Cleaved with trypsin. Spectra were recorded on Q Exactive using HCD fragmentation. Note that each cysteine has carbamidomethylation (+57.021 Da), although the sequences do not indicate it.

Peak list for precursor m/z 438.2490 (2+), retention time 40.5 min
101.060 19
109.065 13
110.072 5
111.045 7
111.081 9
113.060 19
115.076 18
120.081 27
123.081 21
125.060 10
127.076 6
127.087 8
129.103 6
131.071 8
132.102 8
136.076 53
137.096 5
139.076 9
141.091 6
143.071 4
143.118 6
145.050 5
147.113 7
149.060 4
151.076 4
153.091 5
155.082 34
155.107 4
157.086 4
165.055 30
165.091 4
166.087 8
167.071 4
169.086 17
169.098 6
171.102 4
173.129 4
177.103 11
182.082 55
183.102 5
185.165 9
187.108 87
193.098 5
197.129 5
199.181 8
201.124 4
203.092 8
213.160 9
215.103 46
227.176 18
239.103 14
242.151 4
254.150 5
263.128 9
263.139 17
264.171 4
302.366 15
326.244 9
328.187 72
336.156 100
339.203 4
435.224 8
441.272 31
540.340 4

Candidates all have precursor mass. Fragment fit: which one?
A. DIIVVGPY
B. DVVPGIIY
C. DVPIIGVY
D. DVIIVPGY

Option D, DVIIVPGY. The counts of b and y ions that match are 5 for A, 2 for B, 2 for C and 8 for D.

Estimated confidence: very strong
Fragment ions: internal-PG-CO at 127.087, immonium Y at 136.076, internal-PG at 155.082, y1 at 182.082, internal-VI-CO at 185.165, a2 at 187.108, internal-VP at 197.129, internal-II-CO at 199.181, internal-VI at 213.160, b2 at 215.103, internal-II at 227.176, y2 at 239.103, internal-VPG at 254.150, internal-VII at 326.244, b3 at 328.187, y3 at 336.156, y4 at 435.224, b4 at 441.272, b5 at 540.340